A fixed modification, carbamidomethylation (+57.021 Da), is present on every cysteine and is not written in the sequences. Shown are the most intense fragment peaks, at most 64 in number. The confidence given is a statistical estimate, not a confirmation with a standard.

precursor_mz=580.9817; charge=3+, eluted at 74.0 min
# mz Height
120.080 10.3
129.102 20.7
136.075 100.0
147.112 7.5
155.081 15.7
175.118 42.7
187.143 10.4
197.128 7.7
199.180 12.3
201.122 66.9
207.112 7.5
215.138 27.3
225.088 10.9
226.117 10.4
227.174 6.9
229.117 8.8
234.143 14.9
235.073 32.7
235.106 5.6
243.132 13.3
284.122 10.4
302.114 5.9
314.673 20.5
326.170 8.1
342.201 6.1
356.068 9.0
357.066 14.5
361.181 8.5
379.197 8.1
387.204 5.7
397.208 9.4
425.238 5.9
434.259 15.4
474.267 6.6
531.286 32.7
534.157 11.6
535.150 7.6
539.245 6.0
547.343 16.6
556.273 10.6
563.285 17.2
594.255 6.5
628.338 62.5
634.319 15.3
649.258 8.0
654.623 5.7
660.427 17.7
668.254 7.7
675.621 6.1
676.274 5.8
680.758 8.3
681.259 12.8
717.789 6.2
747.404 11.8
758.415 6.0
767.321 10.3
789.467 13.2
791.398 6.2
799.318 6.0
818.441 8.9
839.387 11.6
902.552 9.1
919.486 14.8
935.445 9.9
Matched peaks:
* 147.112 = y1
* 234.143 = y2
* 434.259 = y4
* 547.343 = y5
* 660.427 = y6
* 789.467 = y7
* 902.552 = y8
* 556.273 = b5
* 839.387 = b8
* 129.102 = y1-H2O
* 226.117 = b2-H2O
* 539.245 = b5-NH3
* 935.445 = b9-NH3
Proposed peptides:
#1 DKPSQPGELEILSISK, probability 99%
Modified residues: none | Formula: C76H129N19O27 | Theoretical neutral mass: 1739.9305 Da | Precursor mass error: -4.2 ppm | Bond coverage: 8 of 15 | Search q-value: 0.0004 | Protein match: Titin (Ttn, A2ASS6) | Location: 32218-32233 | Organism: Mus musculus | Peptide ends: one end was not made by the enzyme | Order not fixed by the main ion series: D1-Q5, P6-E8, S13-I14

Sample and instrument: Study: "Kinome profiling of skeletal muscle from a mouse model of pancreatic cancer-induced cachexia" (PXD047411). Sample: Mus musculus. Experimental condition: strain: C57BL/6J; material: quadriceps muscle; extract: multiplexed kinase inhibitor bead enrichment. Protease used: trypsin. Fragment spectra were generated by HCD and measured on Q Exactive HF.